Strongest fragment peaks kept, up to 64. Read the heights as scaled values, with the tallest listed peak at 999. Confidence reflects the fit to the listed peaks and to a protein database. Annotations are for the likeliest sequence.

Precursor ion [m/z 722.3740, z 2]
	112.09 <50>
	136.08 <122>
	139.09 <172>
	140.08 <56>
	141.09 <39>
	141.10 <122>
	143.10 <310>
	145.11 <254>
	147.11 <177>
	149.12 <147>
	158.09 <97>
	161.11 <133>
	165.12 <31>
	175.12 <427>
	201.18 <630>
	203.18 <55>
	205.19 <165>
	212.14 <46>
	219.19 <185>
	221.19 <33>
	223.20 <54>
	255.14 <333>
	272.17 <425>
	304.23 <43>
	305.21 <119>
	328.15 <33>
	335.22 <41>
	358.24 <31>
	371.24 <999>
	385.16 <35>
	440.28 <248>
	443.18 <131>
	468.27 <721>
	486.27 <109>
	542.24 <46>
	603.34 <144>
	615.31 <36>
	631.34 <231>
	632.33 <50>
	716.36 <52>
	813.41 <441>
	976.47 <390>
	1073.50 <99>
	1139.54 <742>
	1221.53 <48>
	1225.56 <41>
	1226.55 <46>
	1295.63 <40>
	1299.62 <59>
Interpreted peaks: {"y1 +R": 175.12, "y2 +P": 272.17, "y3 +V": 371.24, "y4 +D": 486.27, "y5 +E": 615.31, "y6 +T": 716.36, "y7 +P": 813.41, "y8 +Y": 976.47, "b1 +[iTRAQ8plex]-Y": 468.27, "b2 +Y": 631.34, "b6": 1073.50, "y1-NH3": 158.09, "y2-NH3": 255.14, "a1": 440.28, "a2": 603.34, "PTE internal": 328.15, "PTED internal": 443.18, "imm. R-NH3": 112.09, "imm. Y": 136.08}
Proposed sequence: [iTRAQ8plex]-YYPTEDVPR
Certainty: high
Mods: an iTRAQ 8-plex tag on the N-terminus
Theoretical neutral mass: 1442.7348 Da
Precursor error: -1.0 ppm
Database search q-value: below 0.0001
From protein: Large ribosomal subunit protein eL6 (A0A3Q1EGD1)
Residues: 85-93

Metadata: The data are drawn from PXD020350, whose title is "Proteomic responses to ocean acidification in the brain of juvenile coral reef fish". Organism of origin: Acanthochromis polyacanthus. Conditions of this sample: material: whole brain; time: juvenile, 5 weeks old; extract: protein, tryptic peptides, SCX fractionated; mixed channels: control and elevated CO2 (short-term, long-term, inter-generational) for sensitive and tolerant parental phenotypes. Digestion of the proteins employed trypsin. The experiment used Q Exactive HF as its mass spectrometer.